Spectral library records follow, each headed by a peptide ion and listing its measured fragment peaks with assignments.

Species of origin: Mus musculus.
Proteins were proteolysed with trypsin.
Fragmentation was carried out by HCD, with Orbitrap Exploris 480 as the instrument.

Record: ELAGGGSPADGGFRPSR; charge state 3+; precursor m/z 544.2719
120.081 / 879 (Imm-F);
129.102 / 2235;
136.076 / 3120;
145.097 / 756;
173.092 / 1071;
175.119 / 1024 (y1);
186.124 / 1442;
187.144 / 1779;
197.129 / 1466;
201.124 / 4968;
215.139 / 5918 (a2);
225.123 / 759 (b2-H2O);
229.117 / 1001;
243.134 / 1735 (b2);
249.125 / 876;
260.197 / 1249;
296.161 / 800 (b3-H2O);
388.712 / 2861 (y7++);
442.278 / 829;
488.214 / 6553;
530.270 / 4756 (y10++);
573.787 / 986 (y11++);
602.297 / 2108 (y12++);
626.398 / 3381;
630.808 / 3423 (y13++);
639.272 / 802;
659.318 / 8335 (y14++);
694.838 / 10000 (y15++);
696.296 / 3687;
729.410 / 891;
749.322 / 1394;
800.444 / 1125;
801.451 / 1256;
811.529 / 900;
827.322 / 771;
859.358 / 4316;
872.416 / 2151;
878.366 / 1869;
973.460 / 735;
975.424 / 1326
ID confidence: secure

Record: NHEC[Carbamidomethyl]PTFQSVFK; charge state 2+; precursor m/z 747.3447
110.071 / 3238 (Imm-H);
120.081 / 8552 (Imm-F);
129.102 / 3309 (y1-H2O);
136.076 / 2763;
147.113 / 3351 (y1);
171.149 / 8158;
187.144 / 7112;
199.144 / 4087;
235.084 / 3548 (b2-NH3);
251.104 / 3319;
251.150 / 2037;
252.109 / 10000 (b2);
276.134 / 3592;
294.183 / 3516 (y2);
314.173 / 3554;
381.153 / 3425 (b3);
395.204 / 6525;
510.235 / 4073;
541.189 / 2273 (b4);
563.289 / 5109;
639.275 / 6303;
690.329 / 2452 (y11++);
730.328 / 2951;
738.838 / 4823 (prec-NH3++);
739.328 / 3681;
754.297 / 8632;
825.338 / 5237;
826.352 / 2540;
913.931 / 3844;
940.359 / 5286;
953.512 / 5386 (y8);
963.486 / 2490;
1012.508 / 2472;
1013.998 / 9960;
1055.409 / 2739;
1113.527 / 4590 (y9);
1114.550 / 2339;
1142.419 / 6207;
1242.592 / 4179 (y10);
1271.474 / 2894
ID confidence: secure